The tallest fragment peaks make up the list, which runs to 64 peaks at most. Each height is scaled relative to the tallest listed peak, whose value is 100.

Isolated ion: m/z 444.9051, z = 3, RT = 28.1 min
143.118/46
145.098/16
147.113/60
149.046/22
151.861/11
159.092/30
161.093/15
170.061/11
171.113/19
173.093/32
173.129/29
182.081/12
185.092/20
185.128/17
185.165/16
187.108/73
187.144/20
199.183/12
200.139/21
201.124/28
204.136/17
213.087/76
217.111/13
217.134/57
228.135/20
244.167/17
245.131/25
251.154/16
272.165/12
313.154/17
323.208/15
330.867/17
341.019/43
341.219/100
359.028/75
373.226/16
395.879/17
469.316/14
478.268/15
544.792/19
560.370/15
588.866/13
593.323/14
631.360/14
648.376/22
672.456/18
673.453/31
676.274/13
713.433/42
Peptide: FPPDYPFKPPK (confidence 0.99)
Molecular formula: C68H93N13O15
Mass error: +1.5 ppm
Intensity explained: 31%
Backbone bonds with an ion: 7 of 10
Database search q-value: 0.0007
Measured neutral mass: 1331.693 Da
Peak identities: y1 +K 147.113 | y2 +P 244.167 | y3 +P 341.219 | y3++ 171.113 | y4 +K 469.316 | y6 +PF 713.433 | y9++ +PDY 544.792 | y10++ +P 593.323 | b2 +FP 245.131 | y3-H2O 323.208 | a2 217.134 | int PFK 373.226

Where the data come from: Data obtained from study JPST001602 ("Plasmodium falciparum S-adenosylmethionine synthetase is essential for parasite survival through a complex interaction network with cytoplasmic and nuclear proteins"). Sample details: organism: Plasmodium falciparum; strain: NF54; extract: streptavidin pull-down of biotinylated proteins; method: nanoLC-MS/MS Orbitrap Exploris 480 DDA positive mode. Cleaved with trypsin. Fragmented using HCD.